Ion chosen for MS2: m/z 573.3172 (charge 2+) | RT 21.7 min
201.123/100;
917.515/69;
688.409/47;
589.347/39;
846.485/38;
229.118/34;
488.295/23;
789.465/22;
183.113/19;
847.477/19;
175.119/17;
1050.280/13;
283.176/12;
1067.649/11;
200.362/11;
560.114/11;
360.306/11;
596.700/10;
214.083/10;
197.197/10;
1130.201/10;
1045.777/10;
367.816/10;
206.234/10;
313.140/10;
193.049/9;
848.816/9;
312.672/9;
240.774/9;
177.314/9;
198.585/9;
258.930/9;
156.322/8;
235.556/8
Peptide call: EVAGTVTGQKR
Est. probability: 0.99
PTMs: none; Monoisotopic mass: 1144.6200 Da; Error: -0.2 ppm; Cleavages seen: 7 of 10; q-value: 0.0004; Stretches of unproven order: E1-V2, G8-K10
Peak identities: [(175.12, "y(1)"), (488.30, "y(4)"), (589.35, "y(5)"), (688.41, "y(6)"), (789.47, "y(7)"), (846.49, "y(8)"), (917.52, "y(9)"), (229.12, "b(2)"), (201.12, "a(2)")]

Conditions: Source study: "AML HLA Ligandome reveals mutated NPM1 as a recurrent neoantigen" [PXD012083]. The sample under study is from Homo sapiens. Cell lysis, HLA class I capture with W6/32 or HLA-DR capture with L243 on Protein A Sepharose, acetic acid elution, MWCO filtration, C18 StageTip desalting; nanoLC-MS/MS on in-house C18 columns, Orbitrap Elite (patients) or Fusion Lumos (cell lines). Recorded for this sample: material: peripheral blood mononuclear cells; clinical group: acute myeloid leukemia; extract: HLA-bound peptides (immunoprecipitation). The peptides under study were measured in the absence of a protease digestion step. Fragmentation method: HCD.